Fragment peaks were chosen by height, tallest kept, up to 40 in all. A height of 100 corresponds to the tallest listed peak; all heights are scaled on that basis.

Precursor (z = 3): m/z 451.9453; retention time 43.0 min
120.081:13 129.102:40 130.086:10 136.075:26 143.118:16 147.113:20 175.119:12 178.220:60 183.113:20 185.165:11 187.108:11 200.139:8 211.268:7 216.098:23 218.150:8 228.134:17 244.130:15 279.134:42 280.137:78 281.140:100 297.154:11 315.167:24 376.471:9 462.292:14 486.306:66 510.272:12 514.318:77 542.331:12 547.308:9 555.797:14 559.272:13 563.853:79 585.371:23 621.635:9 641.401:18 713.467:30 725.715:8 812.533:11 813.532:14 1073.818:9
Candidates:
1. GGIVSQVKVPK[GG]K, secure, 99%
Modified residues: a diglycine remnant of ubiquitin on K11
Chemical formula: C60H108N18O17
Monoisotopic mass: 1352.8140 Da
Precursor error: +0.1 ppm
Matched intensity: 43%
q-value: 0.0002
Labelled peaks: {"y1-H2O": 129.10, "y1-NH3": 130.09, "y1": 147.11, "a3": 200.14, "b3": 228.13, "int(VSQ-H2O)": 297.15, "int(VSQ)": 315.17, "y7-NH3++": 462.29, "y3": 486.31, "y8++": 514.32, "y9++": 563.85, "y4": 585.37, "y5": 713.47, "y6": 812.53}

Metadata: Organism of origin: Homo sapiens. Experimental condition: strain: HEK293T; material: cells; genotype: mysterin wild type overexpression; extract: K-ε-GG ubiquitin remnant peptide enrichment. Proteolysis was carried out with trypsin. Mass spectrometer Orbitrap Fusion Lumos, fragmentation HCD.